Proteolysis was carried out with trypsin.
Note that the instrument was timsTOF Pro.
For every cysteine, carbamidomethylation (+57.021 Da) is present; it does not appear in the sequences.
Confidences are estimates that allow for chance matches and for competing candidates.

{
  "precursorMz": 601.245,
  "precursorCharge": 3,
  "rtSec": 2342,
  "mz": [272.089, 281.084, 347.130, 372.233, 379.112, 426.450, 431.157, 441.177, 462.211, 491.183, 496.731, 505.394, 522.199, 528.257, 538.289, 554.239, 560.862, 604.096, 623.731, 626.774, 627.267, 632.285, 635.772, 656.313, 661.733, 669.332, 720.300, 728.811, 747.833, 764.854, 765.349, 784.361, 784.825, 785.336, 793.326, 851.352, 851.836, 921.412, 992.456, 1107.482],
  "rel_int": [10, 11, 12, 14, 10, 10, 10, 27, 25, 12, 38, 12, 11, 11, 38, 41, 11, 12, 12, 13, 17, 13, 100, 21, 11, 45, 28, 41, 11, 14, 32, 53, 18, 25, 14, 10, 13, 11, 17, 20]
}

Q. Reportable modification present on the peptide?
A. No.

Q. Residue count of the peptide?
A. 14 residues long.

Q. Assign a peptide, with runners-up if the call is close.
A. TDEWYDAHDMSIYR
Confidence: 99%
Runners-up: n/a

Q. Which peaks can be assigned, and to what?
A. 496.731 (y8^2), 538.289 (y4), 554.239 (y9^2), 623.731 (b10-H2O^2), 626.774 (y10-H2O^2), 627.267 (y10-NH3^2), 635.772 (y10^2), 669.332 (y5), 720.300 (y11-NH3^2), 728.811 (y11^2), 784.361 (y6), 784.825 (y12-NH3^2), 793.326 (y12^2), 921.412 (y7), 992.456 (y8), 1107.482 (y9)

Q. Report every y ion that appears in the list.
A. y4, y5, y6, y7, y8, y9, y10, y11 and y12.